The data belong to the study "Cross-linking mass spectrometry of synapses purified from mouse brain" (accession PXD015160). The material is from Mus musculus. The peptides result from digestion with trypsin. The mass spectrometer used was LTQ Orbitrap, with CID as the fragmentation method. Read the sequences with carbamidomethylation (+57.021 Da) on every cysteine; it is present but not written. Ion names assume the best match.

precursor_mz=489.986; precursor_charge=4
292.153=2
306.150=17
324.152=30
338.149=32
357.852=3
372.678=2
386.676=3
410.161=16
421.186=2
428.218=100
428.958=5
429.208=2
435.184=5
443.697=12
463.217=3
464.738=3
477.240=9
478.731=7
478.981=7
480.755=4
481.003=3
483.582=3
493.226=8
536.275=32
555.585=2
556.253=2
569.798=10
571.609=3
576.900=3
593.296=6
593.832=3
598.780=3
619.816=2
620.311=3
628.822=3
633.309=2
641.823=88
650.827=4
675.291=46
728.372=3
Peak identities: 536.28 is y(9)^2 | 357.85 is y(9)^3 | 593.30 is y(10)^2 | 641.82 is y(11)^2 | 428.22 is y(11)^3 | 675.29 is b(6) | 338.15 is b(6)^2 | 386.68 is b(7)^2 | 443.70 is b(8)^2 | 324.15 is y(5)-17^2 | 633.31 is y(11)-17^2 | 435.18 is b(8)-17^2
Possible sequences:
  GYHM[Oxidation]GLPNPRPGM[Oxidation]CLPK | tentative, 60%
  anything else | tentative, 40%
Observed mass: 1955.915 Da